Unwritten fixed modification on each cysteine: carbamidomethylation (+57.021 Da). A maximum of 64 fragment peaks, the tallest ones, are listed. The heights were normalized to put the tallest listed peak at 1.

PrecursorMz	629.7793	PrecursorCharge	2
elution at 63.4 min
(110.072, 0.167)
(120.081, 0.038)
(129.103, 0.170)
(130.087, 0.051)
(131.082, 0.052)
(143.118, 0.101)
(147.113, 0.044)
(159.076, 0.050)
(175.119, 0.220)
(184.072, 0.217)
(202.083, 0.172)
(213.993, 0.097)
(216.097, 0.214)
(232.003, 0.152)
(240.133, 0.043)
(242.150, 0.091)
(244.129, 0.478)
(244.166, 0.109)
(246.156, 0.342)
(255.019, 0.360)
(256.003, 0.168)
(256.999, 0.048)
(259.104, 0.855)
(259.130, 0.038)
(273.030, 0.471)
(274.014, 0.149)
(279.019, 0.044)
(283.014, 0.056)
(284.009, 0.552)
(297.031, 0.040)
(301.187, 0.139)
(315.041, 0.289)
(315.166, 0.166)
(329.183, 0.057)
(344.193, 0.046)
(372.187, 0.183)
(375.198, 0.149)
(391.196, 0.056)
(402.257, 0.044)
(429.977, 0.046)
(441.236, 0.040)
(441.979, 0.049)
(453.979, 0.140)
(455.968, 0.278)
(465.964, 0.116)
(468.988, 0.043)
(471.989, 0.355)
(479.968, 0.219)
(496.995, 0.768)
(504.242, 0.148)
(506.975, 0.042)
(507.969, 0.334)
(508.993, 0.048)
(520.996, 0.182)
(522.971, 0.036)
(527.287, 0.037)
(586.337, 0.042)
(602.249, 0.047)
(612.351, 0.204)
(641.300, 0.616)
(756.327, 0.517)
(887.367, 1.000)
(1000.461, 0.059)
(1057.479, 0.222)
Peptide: (carb)-SAGIMDHEEAR (very high)
PTMs: carbamylation on the N-terminus | Molecular formula: C49H79N17O20S | Theoretical neutral mass: 1257.5408 Da | Mass error: +2.6 ppm | Intensity explained: 41% | Protein's organism: Homo sapiens | Observed mass: 1257.544 Da
Labelled peaks: 110.072 -> H immonium | 175.119 -> y1 | 184.072 -> b2-H2O | 202.083 -> b2 | 242.150 -> internal AGI | 246.156 -> y2 | 259.104 -> b3 | 344.193 -> a4 | 372.187 -> b4 | 375.198 -> y3 | 504.242 -> y4 | 641.300 -> y5 | 756.327 -> y6 | 887.367 -> y7 | 1000.461 -> y8 | 1057.479 -> y9

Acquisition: Biological source: Homo sapiens. Sample details: strain: HEK293T; material: cells; method: Q Exactive, data-dependent MS/MS. Fragmentation mode: HCD.